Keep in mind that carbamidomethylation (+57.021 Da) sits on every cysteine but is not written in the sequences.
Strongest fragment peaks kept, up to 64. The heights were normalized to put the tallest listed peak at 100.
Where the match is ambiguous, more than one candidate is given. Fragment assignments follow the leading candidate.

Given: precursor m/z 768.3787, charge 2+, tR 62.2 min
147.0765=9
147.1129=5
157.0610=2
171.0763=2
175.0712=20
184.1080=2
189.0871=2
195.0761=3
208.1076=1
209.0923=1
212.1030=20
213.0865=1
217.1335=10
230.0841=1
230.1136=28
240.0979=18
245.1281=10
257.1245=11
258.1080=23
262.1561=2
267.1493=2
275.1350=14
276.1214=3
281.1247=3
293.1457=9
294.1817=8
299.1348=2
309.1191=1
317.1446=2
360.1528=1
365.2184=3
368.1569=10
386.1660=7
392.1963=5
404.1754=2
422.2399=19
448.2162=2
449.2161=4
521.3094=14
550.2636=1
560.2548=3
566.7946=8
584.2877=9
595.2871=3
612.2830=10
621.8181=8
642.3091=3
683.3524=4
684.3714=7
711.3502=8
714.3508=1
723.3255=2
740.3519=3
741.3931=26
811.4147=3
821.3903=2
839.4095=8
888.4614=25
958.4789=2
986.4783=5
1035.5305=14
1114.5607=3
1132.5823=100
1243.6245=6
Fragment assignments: 147.08: a2; 147.11: y1; 157.06: b2-H2O; 171.08: ST-H2O internal; 175.07: b2; 189.09: ST internal; 212.10: TQ-H2O internal; 217.13: PF-CO internal; 230.11: TQ internal; 245.13: PF internal; 258.11: b3-H2O; 276.12: b3; 294.18: y2; 299.13: STQ-H2O internal; 317.14: STQ internal; 365.22: y3; 386.17: b4-H2O; 392.20: PFF internal; 404.18: b4; 422.24: y4; 449.22: PFFG internal; 521.31: y5; 566.79: y10²⁺; 612.28: PFFGY internal; 684.37: y6; 711.35: PFFGYV internal; 741.39: y7; 888.46: y8; 1035.53: y9; 1132.58: y10; 1243.62: y11-NH3
Shortlist:
- SSTQPFFGYVGAFK [confident]
Modified residues: none; Chemical formula: C74H102N16O20; Monoisotopic mass: 1534.7456 Da; Mass error: -1.8 ppm; Backbone bonds with an ion: 12 of 13; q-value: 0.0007; Observed mass: 1534.743 Da

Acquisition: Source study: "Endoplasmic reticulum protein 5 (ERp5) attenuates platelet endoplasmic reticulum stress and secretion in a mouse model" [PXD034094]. Sample source (organism): Mus musculus. The enzyme used for digestion was trypsin. Fragment spectra were generated by HCD and measured on Q Exactive HF.